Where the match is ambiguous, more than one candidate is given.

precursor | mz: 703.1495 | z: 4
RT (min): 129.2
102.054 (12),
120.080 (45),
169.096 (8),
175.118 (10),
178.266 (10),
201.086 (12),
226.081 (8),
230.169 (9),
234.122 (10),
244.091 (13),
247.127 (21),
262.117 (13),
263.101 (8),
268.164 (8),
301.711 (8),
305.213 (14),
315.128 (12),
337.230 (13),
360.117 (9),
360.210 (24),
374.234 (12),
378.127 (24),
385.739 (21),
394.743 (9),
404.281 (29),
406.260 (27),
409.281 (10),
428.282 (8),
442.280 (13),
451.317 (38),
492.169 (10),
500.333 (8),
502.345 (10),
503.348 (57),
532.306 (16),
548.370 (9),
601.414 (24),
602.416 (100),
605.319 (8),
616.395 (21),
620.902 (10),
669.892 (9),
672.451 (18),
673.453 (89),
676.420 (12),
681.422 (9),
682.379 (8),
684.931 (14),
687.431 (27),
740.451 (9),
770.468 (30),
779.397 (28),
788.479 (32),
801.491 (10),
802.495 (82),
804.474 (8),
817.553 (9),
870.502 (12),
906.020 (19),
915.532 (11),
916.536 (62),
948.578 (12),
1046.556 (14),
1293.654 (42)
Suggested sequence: [+304.2071]-TPLATIADQQQLQLS[+79.9663]PLK[+304.2071]R 95%
Mods: a TMTpro tag on the N-terminus, phosphorylation on S15 and a TMTpro tag on K18
Molecular formula: C109[13C]14H212N29[15N]4O38P
Monoisotopic mass: 2808.5760 Da
Error: -2.5 ppm
Matched intensity: 21%
Backbone bonds with an ion: 8 of 18
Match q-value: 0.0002
Annotated peaks:
175.12: y1
305.21: intact tag
406.26: b1
409.28: y4(2+)
500.33: y6-H3PO4(2+)
532.31: y10(3+)
616.40: b3
620.90: y8-H3PO4(2+)
669.89: y8(2+)
684.93: y9-H3PO4(2+)
687.43: b4
770.47: b5-H2O
788.48: b5
817.55: y4
870.50: y12-H3PO4(2+)
906.02: y13-H3PO4(2+)

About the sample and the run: The sample: fraction: 5. Digestion protease: trypsin. Method used for fragmentation: HCD.